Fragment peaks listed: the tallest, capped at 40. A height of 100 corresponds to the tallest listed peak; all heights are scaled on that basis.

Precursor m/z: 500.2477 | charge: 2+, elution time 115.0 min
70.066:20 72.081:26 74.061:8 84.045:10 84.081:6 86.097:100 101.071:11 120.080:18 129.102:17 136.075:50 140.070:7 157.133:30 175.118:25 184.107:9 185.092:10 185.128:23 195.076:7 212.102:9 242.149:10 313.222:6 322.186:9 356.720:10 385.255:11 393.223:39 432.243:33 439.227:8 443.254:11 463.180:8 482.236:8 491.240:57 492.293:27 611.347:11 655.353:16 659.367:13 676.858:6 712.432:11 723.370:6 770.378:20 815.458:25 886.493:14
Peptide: QTDYVAFR (99%)
Modifications: none | Molecular formula: C45H66N12O14 | Calculated mass: 998.4821 Da | Mass error: -1.3 ppm | Share of listed intensity explained: 43% | Cleavages seen: 6 of 7 | Order not shown by the fragments: Q1-T2
Peak annotations: 72.081 Imm-V | 74.061 Imm-T | 84.045 Imm-Q-NH3 | 101.071 a1 | 120.080 Imm-F | 136.075 Imm-Y | 175.118 y1 | 212.102 b2-H2O | 322.186 y2 | 393.223 y3 | 491.240 precursor-H2O^2 | 492.293 y4 | 655.353 y5 | 770.378 y6

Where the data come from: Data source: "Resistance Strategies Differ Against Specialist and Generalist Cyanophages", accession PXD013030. The digest was prepared with trypsin. For these measurements the instrument was Q Exactive and fragmentation was done by HCD.